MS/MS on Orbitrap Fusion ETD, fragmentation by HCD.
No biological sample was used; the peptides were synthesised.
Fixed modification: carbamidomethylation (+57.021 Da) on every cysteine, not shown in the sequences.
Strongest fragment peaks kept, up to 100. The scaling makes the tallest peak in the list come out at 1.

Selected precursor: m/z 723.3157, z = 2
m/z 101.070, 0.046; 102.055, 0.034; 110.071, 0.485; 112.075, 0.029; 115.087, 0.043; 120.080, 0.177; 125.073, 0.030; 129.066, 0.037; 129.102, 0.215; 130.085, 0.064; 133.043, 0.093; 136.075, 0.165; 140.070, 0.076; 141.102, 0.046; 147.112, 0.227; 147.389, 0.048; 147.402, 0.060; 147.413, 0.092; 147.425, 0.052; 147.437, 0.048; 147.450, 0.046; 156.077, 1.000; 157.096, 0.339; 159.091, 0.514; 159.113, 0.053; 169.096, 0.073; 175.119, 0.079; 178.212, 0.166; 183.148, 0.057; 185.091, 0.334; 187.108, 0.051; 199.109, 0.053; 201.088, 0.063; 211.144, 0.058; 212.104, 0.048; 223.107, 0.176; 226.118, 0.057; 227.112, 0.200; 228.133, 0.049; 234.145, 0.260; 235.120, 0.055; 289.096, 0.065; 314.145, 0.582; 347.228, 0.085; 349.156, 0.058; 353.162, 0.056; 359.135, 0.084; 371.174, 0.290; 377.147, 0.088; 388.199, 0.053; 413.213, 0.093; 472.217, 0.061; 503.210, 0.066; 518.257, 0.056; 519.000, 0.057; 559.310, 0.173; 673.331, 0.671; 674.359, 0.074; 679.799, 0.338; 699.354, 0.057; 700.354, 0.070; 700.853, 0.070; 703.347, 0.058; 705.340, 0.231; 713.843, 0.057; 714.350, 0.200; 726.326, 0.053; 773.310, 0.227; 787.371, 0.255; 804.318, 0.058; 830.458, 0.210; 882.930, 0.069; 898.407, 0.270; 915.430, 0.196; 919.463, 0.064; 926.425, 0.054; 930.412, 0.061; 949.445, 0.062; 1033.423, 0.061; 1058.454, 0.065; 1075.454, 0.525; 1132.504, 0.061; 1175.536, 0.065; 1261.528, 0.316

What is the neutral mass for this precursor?
By the relation M = (m/z − 1.00728) × 2, M is 1444.617 Da.

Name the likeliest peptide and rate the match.
SPWCQNPYVSAH (very strong)

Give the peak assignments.
156.077 -> y1; 227.112 -> y2; 314.145 -> y3; 413.213 -> y4; 673.331 -> y6; 787.371 -> y7; 915.430 -> y8; 1075.454 -> y9; 1261.528 -> y10; 679.799 -> y11 2+; 185.091 -> b2; 371.174 -> b3; 773.310 -> b6; 1033.423 -> b8; 1132.504 -> b9; 898.407 -> y8-NH3; 1058.454 -> y9-NH3; 353.162 -> b3-H2O; 157.096 -> a2; 159.113 -> internal VS-CO; 169.096 -> internal VS-H2O; 187.108 -> internal VS; 212.104 -> internal NP; 289.096 -> internal CQ; 518.257 -> internal PYVSA; 101.070 -> imm Q; 110.071 -> imm H; 133.043 -> imm C(cam); 136.075 -> imm Y; 159.091 -> imm W